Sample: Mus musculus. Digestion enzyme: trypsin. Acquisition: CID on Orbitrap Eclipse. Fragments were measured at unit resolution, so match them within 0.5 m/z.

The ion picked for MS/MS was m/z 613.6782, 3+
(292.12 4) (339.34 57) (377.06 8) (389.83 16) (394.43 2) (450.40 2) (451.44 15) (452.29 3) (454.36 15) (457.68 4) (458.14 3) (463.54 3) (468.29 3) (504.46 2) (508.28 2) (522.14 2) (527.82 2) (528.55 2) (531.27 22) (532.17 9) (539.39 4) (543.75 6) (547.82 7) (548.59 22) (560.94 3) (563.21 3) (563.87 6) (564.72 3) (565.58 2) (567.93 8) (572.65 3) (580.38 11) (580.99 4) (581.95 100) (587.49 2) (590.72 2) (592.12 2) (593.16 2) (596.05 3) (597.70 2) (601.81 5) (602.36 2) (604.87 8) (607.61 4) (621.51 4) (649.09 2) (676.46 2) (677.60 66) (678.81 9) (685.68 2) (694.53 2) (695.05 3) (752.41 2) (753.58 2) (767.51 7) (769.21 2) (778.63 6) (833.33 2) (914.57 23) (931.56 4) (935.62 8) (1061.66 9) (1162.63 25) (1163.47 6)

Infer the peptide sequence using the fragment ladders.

Precursor neutral mass is 1838.013 Da (m/z 613.6782, charge state 3+).

y-ion ladder, read starting at the C-terminus, from H2O plus a proton (19.018):
y1 451.44: +432.42 = K(+304.21)
y2 580.38: +128.94 = E
y3 677.60: +97.22 = P
y4 778.63: +101.03 = T
The gap from the last y ion to the whole peptide (MH+) is 1060.39, which corresponds to a stretch of undetermined residues

Stepping through the b ions from the N-terminus, beginning from a proton (1.007):
b2 539.39: +538.38 = a gap (could be A + Y, or F + S, or H + P, or M(+15.99) + S, after taking off the terminal +304.21, in either order)
b4 767.51: +228.12 = a gap (could be D + L/I, or E + V, or M + P, or N + N, in either order)
b5 914.57: +147.06 = F
b6 1061.66: +147.09 = F
b7 1162.63: +100.97 = T
Step from the last b ion to MH+ less water: 658.38 = a stretch of undetermined residues

What the steps support is [538.38][228.12]FFTPEK[+304.2071]; they leave the rest open.

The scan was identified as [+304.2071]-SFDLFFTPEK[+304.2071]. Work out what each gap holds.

- [+304.2071]-SF: calculated 538.308, observed 538.38
- DL: calculated 228.111, observed 228.12
Whole peptide: calculated 1838.011 Da, measured 1838.013.

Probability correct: 99%
Annotated peaks: 581.95 b7^2; 677.60 y3; 339.34 y3^2; 1162.63 b7; 914.57 b5; 531.27 b6^2; 389.83 y4^2; 451.44 y1; 454.36 y5-H2O^2; 580.38 y2; 1061.66 b6; 767.51 b4; 778.63 y4; 1163.47 b7 13C; 539.39 b2; 463.54 y5^2; 695.05 b9^2; 452.29 y1 13C